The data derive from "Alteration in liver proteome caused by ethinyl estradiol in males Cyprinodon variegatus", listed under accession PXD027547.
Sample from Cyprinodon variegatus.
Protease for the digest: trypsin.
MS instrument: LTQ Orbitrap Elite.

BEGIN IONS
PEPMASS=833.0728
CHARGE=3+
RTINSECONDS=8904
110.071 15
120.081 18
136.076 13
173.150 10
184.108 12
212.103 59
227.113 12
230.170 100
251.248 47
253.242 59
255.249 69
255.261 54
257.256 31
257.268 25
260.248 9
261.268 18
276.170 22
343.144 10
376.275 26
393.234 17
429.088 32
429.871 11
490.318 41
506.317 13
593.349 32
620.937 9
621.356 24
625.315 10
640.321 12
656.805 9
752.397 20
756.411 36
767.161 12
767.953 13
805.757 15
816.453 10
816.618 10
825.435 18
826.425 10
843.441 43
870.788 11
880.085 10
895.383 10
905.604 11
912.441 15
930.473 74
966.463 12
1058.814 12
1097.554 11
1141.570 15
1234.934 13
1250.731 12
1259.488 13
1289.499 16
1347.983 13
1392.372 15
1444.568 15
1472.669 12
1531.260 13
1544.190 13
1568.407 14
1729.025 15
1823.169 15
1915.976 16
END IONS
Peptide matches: {"[TMT6plex]-YLSYSSPNMAELC[Carbamidomethyl]MMNK[TMT6plex]": "99%"}
Modified residues: a TMT 6/10/11-plex tag on the N-terminus, carbamidomethylation on C13 and a TMT 6/10/11-plex tag on K17
Molecular formula: C102[13C]8H175N23[15N]2O32S4
Calculated mass: 2496.1927 Da
Error: +1.6 ppm
Protein match: Zgc:136858 (A0A3Q2CQH3)
Location: 379-395
Order taken from the database: P7-N8, M9-C13
Labelled peaks:
y1	376.275
y2	490.318
y3	621.356
y4	752.397
b1	393.234
b2	506.317
b3	593.349
b4	756.411
b5	843.441
b6	930.473
b8	1141.570
b5-H2O	825.435
int PNM	343.144
Imm-Y	136.076
tag ion	230.170